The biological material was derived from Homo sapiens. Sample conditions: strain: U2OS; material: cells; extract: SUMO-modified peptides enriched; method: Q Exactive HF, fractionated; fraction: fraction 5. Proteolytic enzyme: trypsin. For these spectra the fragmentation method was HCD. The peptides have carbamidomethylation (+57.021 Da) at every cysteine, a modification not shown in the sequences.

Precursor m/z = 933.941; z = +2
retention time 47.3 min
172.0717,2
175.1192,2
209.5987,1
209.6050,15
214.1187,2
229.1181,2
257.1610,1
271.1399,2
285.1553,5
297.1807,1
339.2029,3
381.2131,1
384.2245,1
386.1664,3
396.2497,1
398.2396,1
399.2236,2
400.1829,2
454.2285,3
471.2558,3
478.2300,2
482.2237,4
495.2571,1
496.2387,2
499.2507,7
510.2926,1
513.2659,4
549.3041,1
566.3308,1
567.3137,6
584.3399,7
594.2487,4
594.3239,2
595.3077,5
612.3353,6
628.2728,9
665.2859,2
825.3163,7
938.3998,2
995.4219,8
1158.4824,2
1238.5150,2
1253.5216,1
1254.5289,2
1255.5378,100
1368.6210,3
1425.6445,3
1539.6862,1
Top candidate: LDVNGLPYGLCAGCMAR, probability 0.99
PTMs: only the fixed ones; Elemental formula: C78H127N23O24S3; Monoisotopic mass: 1865.8586 Da; Share of listed intensity explained: 78%; Bonds covered: 12 of 16; Protein: Zinc finger protein 423 (ZNF423, Q2M1K9); Residues: 1082-1098; Protein's organism: Homo sapiens; Observed mass: 1865.867 Da
Annotation:
int(NG): 172.07
y1: 175.12
int(VN): 214.12
b2: 229.12
int(VNG): 271.14
int(NGL): 285.16
int(VNGL): 384.22
int(DVNG): 386.17
a5: 471.26
b5-NH3: 482.22
b5: 499.25
a6: 584.34
y5: 594.25
b6-H2O: 594.32
b6-NH3: 595.31
b6: 612.34
y11²⁺: 628.27
y6: 665.29
y7: 825.32
y8: 938.40
y9: 995.42
y10: 1158.48
y11-NH3: 1238.52
y11: 1255.54
y12: 1368.62
y13: 1425.64
y14: 1539.69